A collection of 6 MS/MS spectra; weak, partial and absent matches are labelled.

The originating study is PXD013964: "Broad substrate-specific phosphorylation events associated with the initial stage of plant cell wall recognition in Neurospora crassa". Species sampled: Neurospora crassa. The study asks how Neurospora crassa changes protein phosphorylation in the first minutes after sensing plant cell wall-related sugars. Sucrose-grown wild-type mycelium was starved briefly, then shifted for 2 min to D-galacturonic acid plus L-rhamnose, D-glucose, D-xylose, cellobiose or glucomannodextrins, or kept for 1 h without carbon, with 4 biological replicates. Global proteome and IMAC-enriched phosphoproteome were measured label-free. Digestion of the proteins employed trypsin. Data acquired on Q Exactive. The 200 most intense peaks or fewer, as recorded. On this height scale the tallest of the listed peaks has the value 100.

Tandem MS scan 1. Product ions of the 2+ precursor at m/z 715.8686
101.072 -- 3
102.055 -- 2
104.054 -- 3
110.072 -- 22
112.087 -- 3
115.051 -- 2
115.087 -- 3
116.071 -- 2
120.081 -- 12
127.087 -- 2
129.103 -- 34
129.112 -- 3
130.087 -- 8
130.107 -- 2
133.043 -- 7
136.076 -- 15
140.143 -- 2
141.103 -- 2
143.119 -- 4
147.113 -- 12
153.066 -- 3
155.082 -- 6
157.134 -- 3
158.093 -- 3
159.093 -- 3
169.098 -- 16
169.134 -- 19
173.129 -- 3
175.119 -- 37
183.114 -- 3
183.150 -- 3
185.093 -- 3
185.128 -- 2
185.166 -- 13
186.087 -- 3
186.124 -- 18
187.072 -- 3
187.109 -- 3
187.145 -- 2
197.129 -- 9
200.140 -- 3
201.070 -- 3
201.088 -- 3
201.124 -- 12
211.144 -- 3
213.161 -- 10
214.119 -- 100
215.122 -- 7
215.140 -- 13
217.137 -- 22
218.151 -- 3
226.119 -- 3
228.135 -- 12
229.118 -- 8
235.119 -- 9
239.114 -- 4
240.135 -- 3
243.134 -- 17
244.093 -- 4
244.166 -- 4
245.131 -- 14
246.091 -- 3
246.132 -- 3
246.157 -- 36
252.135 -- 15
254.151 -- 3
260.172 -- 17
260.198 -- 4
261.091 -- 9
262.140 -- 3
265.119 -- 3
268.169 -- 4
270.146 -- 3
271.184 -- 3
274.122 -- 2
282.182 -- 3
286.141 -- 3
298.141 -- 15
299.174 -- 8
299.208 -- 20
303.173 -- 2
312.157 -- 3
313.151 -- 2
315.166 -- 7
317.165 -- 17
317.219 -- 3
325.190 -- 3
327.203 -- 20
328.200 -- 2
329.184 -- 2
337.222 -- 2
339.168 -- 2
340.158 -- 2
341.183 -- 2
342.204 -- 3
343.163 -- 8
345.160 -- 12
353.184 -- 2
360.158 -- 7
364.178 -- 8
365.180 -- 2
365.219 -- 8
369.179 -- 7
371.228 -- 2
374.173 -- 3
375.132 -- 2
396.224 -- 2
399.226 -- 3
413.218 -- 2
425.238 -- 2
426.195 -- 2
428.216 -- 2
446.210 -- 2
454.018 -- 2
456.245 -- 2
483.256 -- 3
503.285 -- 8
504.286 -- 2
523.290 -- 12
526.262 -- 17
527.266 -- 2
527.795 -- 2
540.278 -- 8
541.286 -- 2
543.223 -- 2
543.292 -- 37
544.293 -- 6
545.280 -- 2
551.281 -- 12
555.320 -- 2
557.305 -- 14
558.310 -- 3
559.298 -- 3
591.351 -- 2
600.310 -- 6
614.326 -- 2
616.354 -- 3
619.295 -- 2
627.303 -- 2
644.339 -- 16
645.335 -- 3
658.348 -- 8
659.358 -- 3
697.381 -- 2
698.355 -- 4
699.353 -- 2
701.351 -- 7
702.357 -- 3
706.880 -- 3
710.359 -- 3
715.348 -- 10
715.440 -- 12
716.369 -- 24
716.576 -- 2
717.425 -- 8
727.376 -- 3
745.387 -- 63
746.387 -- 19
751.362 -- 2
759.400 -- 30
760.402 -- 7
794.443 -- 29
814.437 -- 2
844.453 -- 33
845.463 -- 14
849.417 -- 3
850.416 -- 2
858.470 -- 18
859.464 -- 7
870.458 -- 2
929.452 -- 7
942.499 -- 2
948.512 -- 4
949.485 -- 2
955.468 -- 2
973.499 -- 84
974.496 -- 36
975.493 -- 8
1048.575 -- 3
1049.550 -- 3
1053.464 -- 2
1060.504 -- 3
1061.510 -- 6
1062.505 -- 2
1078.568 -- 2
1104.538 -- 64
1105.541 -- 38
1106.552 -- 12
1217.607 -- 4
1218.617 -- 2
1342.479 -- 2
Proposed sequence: unassigned

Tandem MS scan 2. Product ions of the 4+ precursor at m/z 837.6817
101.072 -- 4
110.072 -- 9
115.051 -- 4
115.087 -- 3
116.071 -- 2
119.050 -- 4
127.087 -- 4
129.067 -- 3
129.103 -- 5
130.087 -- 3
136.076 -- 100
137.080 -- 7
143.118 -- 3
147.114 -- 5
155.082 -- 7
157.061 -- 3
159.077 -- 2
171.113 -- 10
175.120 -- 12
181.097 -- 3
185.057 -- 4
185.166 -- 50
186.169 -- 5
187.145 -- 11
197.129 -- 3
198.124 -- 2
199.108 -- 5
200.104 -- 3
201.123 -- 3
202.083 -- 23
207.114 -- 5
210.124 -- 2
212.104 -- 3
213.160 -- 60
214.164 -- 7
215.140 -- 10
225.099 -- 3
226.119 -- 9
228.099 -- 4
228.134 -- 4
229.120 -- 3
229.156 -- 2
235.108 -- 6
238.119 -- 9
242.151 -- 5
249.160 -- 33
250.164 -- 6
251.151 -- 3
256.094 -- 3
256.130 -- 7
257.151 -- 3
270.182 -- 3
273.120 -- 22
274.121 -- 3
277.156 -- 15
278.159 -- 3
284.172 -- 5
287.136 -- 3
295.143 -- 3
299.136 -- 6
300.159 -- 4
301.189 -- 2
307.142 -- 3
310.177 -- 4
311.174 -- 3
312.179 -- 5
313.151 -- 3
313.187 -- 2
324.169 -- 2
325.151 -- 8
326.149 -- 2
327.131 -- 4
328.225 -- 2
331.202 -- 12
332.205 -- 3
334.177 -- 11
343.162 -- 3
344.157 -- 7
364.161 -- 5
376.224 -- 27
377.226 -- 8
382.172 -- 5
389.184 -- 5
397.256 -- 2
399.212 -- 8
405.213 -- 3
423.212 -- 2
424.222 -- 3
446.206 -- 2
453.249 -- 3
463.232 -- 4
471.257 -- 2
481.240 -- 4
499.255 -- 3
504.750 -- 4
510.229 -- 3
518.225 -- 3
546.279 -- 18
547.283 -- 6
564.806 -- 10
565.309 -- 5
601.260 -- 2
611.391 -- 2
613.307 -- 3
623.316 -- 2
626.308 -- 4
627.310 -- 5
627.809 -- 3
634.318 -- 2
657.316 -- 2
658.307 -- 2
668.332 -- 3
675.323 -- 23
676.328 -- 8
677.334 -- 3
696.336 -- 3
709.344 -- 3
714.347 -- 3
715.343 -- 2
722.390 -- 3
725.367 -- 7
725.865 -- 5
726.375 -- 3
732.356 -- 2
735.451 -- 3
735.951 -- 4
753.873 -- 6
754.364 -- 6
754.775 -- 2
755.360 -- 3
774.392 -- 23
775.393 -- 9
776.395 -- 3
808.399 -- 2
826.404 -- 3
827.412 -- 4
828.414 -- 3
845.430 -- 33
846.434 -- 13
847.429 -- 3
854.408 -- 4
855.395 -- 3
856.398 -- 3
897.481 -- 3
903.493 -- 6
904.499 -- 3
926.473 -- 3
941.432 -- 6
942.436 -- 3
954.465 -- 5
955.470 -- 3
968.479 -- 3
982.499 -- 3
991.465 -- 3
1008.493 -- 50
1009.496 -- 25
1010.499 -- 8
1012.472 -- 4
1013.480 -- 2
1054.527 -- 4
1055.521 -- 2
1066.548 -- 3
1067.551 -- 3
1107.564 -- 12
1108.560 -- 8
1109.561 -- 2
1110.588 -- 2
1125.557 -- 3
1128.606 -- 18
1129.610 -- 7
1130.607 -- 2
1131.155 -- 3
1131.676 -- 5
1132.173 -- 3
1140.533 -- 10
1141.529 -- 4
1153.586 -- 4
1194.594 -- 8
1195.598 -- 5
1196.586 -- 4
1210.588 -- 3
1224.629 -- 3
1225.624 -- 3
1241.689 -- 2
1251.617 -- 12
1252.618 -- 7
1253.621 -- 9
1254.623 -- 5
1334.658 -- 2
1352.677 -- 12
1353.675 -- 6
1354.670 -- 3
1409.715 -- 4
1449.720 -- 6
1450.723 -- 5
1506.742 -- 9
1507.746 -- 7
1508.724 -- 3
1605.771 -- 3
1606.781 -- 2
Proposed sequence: VLYLGAASGTSVSHVADIVGPTGSVYAVEFSHR via the M+1 peak [confident, 99%]
PTMs: none
Chemical formula: C150H232N40O47
Residues whose order the peaks leave open: V1-L2, L4-V19, P21-T22
Peak labels: 101.072 internal GA-CO, 110.072 Imm-H, 127.087 internal GP-CO, 129.067 internal GA, 136.076 Imm-Y, 137.080 Imm-Y iso1, 143.118 internal LG-CO, 155.082 internal GP, 159.077 internal AS, 171.113 internal LG, 175.120 y1, 181.097 internal PT-H2O, 185.166 a2, 186.169 a2 iso1, 199.108 internal PT, 200.104 internal GAA, 201.123 internal DI-CO, 207.114 internal YA-CO, 213.160 b2, 214.164 b2 iso1, 225.099 internal SH, 229.120 internal DI, 235.108 internal YA, 238.119 internal GPT-H2O, 242.151 internal LGA, 249.160 internal LY-CO, 250.164 internal LY-CO iso1, 256.130 internal GPT, 270.182 internal IVG, 277.156 internal LY, 278.159 internal LY iso1, 287.136 internal GAAS, 300.159 internal ADI, 312.179 y2, 313.151 internal GPTG, 313.187 internal LGAA, 324.169 internal VSH, 334.177 internal YLG, 343.162 internal PTGS, 376.224 b3, 377.226 b3 iso1, 399.212 y3, 405.213 internal YLGA, 504.750 y8++, 546.279 y4, 547.283 y4 iso1, 626.308 y11++, 657.316 y5-H2O, 675.323 y5, 676.328 y5 iso1, 677.334 y5 iso2, 725.367 y13++, 725.865 y13++ iso1, 753.873 y14++, 774.392 y6, 775.393 y6 iso1, 776.395 y6 iso2, 827.412 y7-H2O, 828.414 y7-H2O iso1, 845.430 y7, 846.434 y7 iso1, 991.465 y8-NH3, 1008.493 y8, 1009.496 y8 iso1, 1010.499 y8 iso2, 1107.564 y9, 1108.560 y9 iso1, 1109.561 y9 iso2, 1194.594 y10, 1195.598 y10 iso1, 1251.617 y11, 1252.618 y11 iso1, 1253.621 y11 iso2, 1254.623 y11 iso3, 1334.658 y12-H2O, 1449.720 y13, 1450.723 y13 iso1, 1506.742 y14, 1507.746 y14 iso1

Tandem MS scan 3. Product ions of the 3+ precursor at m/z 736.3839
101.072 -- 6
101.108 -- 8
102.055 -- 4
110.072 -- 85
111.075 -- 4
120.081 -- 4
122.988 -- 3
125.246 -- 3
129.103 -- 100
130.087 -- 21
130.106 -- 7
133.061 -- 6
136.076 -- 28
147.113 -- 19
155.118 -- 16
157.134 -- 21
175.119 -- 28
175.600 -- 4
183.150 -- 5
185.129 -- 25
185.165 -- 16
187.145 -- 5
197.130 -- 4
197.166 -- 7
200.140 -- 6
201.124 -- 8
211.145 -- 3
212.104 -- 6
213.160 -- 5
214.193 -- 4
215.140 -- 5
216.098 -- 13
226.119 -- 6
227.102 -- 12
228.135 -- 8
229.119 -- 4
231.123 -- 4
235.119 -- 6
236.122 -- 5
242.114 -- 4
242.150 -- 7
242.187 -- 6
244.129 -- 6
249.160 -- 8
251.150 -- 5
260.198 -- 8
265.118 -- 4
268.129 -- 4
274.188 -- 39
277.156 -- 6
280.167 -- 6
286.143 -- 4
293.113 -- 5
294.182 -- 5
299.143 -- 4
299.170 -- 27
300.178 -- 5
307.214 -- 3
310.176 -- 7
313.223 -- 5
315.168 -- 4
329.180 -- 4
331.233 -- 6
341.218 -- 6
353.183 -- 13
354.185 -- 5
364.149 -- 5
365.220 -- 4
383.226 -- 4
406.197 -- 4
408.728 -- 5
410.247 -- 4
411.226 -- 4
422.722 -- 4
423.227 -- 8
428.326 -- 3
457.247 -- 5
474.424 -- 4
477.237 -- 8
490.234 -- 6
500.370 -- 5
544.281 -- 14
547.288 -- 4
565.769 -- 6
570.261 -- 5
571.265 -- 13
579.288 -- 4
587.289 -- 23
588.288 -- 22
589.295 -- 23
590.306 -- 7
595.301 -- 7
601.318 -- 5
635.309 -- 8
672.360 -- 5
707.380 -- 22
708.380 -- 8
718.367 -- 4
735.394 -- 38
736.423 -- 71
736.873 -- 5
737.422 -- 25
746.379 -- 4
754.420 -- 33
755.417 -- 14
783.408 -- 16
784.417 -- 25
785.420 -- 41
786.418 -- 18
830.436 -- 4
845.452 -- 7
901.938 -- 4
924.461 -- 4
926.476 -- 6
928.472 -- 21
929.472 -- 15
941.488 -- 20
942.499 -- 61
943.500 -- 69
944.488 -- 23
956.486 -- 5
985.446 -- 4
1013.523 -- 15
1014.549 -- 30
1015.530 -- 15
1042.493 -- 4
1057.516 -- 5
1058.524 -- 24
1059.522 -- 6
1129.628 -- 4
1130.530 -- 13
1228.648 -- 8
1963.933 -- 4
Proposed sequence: KDLAAAHHLAAESHPLSFYK via the M+1 peak [fairly confident, 90%]
PTMs: none
Chemical formula: C101H152N28O28
Residues whose order the peaks leave open: K1-D2, L3-H7, L9-E12, S13-H14
Peak labels: 101.108 a1, 102.055 Imm-E, 110.072 Imm-H, 111.075 Imm-H iso1, 120.081 Imm-F, 129.103 y1-H2O, 130.087 y1-NH3, 130.106 y1-H2O iso1, 136.076 Imm-Y, 147.113 y1, 226.119 b2-H2O, 227.102 b2-NH3, 244.129 b2, 277.156 b6-NH3++, 310.176 y2, 329.180 y5++, 410.247 b4-H2O, 411.226 b4-NH3, 422.722 b8++, 423.227 b8++ iso1, 457.247 y3, 544.281 y4, 707.380 b7, 708.380 b7 iso1, 718.367 b14-NH3++, 754.420 y6, 755.417 y6 iso1, 1228.648 b12

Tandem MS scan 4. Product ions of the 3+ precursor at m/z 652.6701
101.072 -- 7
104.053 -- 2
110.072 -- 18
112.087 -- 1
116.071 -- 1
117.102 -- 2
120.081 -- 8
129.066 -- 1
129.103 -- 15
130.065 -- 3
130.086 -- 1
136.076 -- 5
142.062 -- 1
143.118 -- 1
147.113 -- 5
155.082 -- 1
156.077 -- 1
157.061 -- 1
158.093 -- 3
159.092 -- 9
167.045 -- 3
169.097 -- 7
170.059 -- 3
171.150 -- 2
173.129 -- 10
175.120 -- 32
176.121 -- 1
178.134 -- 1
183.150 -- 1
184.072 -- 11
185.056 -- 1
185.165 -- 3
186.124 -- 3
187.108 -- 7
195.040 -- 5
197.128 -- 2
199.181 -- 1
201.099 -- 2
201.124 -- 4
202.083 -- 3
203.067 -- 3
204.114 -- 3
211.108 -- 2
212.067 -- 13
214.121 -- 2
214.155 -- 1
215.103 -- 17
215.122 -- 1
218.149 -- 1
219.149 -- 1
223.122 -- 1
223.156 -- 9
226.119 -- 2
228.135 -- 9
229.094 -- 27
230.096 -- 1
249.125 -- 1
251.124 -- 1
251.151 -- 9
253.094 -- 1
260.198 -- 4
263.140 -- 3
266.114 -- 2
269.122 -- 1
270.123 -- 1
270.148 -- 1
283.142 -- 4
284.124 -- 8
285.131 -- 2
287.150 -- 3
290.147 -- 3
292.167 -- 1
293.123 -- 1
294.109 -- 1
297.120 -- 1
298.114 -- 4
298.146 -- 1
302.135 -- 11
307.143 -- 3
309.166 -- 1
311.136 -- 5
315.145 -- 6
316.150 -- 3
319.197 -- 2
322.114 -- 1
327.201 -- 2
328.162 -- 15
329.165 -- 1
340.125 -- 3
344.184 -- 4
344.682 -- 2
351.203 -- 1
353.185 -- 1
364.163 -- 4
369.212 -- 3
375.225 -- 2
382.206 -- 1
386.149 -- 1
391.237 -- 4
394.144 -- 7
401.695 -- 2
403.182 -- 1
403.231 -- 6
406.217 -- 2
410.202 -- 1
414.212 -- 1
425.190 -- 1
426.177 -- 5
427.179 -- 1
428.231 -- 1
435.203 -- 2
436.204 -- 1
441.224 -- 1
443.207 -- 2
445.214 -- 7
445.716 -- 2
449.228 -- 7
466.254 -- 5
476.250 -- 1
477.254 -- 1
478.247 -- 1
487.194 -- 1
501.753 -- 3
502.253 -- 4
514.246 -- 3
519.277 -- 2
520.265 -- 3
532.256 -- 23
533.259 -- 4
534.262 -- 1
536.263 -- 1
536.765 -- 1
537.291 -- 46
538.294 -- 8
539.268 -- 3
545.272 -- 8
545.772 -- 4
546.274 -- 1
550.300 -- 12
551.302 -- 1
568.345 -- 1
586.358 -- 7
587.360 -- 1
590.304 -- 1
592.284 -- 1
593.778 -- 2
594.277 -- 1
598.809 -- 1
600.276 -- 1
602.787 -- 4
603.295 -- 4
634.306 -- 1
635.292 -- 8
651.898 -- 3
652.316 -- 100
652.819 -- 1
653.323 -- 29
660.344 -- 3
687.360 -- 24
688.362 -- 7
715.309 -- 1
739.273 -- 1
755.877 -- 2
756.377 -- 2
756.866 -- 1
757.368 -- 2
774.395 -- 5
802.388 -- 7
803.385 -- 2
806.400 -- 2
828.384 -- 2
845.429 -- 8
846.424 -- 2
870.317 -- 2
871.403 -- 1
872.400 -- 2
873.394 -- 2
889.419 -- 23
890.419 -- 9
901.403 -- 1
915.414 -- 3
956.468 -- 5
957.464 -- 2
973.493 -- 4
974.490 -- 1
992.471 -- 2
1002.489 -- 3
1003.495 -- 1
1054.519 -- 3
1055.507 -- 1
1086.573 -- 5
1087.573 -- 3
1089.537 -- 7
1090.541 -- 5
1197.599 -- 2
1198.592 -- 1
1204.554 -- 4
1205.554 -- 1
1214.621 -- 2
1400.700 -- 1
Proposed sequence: NNVVQWQLQANKPAGC[Carbamidomethyl]K via the M+1 peak [confident, 98%]
PTMs: carbamidomethylation on C16
Chemical formula: C84H135N27O25S
Residues whose order the peaks leave open: V4-Q5
Peak labels: 101.072 Imm-Q, 129.103 y1-H2O, 130.086 y1-NH3, 147.113 y1, 159.092 Imm-W, 201.099 a2, 212.067 b2-NH3, 226.119 internal PAG, 229.094 b2, 230.096 b2 iso1, 307.143 y2, 311.136 b3-NH3, 327.201 internal VVQ, 328.162 b3, 329.165 b3 iso1, 364.163 y3, 386.149 internal PAGC[Carbamidomethyl], 410.202 b4-NH3, 414.212 internal VQW, 428.231 internal WQL, 435.203 y4, 436.204 y4 iso1, 443.207 internal QWQ, 532.256 y5, 533.259 y5 iso1, 534.262 y5 iso2, 660.344 y6, 757.368 y7-NH3, 774.395 y7, 845.429 y8, 956.468 y9-NH3, 957.464 y9-NH3 iso1, 973.493 y9, 974.490 y9 iso1, 1086.573 y10, 1087.573 y10 iso1, 1197.599 y11-NH3, 1198.592 y11-NH3 iso1, 1214.621 y11, 1400.700 y12

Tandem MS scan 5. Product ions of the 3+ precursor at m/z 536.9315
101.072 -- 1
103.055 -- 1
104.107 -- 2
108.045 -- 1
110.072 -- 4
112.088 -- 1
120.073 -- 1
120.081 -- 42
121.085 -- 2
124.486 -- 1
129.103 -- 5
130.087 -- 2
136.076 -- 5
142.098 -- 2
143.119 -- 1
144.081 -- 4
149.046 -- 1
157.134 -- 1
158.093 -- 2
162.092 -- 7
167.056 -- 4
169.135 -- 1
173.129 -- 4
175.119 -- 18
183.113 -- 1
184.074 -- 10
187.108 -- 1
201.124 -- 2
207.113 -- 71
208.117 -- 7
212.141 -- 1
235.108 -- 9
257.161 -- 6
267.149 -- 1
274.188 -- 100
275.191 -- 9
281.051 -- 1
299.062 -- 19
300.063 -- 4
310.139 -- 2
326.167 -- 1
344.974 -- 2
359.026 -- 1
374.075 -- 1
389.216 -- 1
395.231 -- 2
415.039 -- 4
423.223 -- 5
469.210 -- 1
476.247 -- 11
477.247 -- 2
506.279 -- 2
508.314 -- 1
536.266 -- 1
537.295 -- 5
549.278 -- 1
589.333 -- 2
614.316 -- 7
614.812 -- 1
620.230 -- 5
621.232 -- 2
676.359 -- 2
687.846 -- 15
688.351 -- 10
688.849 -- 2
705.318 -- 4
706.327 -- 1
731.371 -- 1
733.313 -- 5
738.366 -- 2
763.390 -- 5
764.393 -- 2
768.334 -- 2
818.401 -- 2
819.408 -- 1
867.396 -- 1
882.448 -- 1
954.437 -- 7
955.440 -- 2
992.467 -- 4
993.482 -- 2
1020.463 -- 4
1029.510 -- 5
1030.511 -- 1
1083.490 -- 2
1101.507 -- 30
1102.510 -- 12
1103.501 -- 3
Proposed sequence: SFFSEIISSISDVR, carrying a sodium ion in place of a proton (+21.982 Da) at an undetermined site [fairly confident, 90%]
Peak labels: 112.088 Imm-R-NH3, 120.081 Imm-F, 121.085 Imm-F iso1, 158.093 y1-NH3, 173.129 internal IS-CO, 175.119 y1, 183.113 internal IS-H2O, 201.124 internal IS, 207.113 a2, 208.117 a2 iso1, 235.108 b2, 257.161 y2-NH3, 274.188 y2, 275.191 y2 iso1, 389.216 y3, 469.210 b4, 476.247 y4, 477.247 y4 iso1, 589.333 y5, 614.316 y11++, 614.812 y11++ iso1, 620.230 b5, 621.232 b5 iso1, 676.359 y6, 687.846 y12++, 688.351 y12++ iso1, 688.849 y12++ iso2, 705.318 a6, 706.327 a6 iso1, 733.313 b6, 763.390 y7, 764.393 y7 iso1, 992.467 a9, 1020.463 b9

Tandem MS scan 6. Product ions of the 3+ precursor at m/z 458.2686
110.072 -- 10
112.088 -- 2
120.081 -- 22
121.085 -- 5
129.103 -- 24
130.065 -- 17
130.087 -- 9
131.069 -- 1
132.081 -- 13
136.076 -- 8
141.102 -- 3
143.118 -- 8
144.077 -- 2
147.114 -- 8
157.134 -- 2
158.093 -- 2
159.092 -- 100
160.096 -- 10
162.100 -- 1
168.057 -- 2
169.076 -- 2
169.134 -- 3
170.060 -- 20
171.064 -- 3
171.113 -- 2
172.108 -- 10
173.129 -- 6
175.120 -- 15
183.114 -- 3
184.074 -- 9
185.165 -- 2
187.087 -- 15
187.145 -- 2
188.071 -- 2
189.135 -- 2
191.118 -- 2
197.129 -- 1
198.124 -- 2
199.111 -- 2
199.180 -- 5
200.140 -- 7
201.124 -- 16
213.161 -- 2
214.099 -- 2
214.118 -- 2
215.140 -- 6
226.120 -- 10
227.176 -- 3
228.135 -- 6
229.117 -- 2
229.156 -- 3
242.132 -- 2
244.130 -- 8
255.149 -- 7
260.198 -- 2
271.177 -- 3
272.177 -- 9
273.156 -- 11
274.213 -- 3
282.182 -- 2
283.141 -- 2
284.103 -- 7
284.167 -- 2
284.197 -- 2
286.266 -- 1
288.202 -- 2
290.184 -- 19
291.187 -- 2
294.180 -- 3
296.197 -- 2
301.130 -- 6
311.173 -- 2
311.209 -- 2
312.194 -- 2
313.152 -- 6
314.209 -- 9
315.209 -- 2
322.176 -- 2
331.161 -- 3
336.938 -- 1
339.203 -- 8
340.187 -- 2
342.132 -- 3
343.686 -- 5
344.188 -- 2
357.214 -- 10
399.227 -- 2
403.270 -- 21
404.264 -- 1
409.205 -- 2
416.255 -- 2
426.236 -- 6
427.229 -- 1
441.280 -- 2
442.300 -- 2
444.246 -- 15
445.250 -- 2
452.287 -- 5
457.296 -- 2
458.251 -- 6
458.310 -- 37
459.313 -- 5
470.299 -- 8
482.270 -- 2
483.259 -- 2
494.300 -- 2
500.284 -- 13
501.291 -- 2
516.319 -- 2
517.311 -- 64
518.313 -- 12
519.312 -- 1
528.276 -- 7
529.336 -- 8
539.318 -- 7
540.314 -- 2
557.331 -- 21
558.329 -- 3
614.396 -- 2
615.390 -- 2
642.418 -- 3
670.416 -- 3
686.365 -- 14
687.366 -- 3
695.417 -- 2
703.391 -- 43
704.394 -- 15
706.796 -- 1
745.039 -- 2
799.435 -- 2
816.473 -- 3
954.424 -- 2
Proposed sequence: DKSLIIWNLTR[Methyl] [leaning, 80%]
Peak labels: 159.092 Imm-W, 160.096 Imm-W iso1, 172.108 y1-NH3, 173.129 internal SL-CO, 183.114 internal SL-H2O, 187.145 internal LT-CO, 189.135 y1, 197.129 internal LT-H2O, 199.180 internal LI-CO, 200.140 internal NL-CO, 201.124 internal SL, 215.140 internal LT, 226.120 b2-H2O, 227.176 internal LI, 228.135 internal NL, 244.130 b2, 273.156 y2-NH3, 290.184 y2, 291.187 y2 iso1, 296.197 internal SLI-H2O, 301.130 internal WN, 313.152 b3-H2O, 314.209 internal SLI, 315.209 internal SLI iso1, 331.161 b3, 343.686 y5-NH3++, 344.188 y5-NH3++ iso1, 403.270 y3, 416.255 a4, 426.236 b4-H2O, 444.246 b4, 445.250 b4 iso1, 500.284 y4-NH3, 501.291 y4-NH3 iso1, 517.311 y4, 518.313 y4 iso1, 519.312 y4 iso2, 529.336 a5, 539.318 b5-H2O, 557.331 b5, 558.329 b5 iso1, 642.418 a6, 670.416 b6, 686.365 y5-NH3, 687.366 y5-NH3 iso1, 703.391 y5, 704.394 y5 iso1, 816.473 y6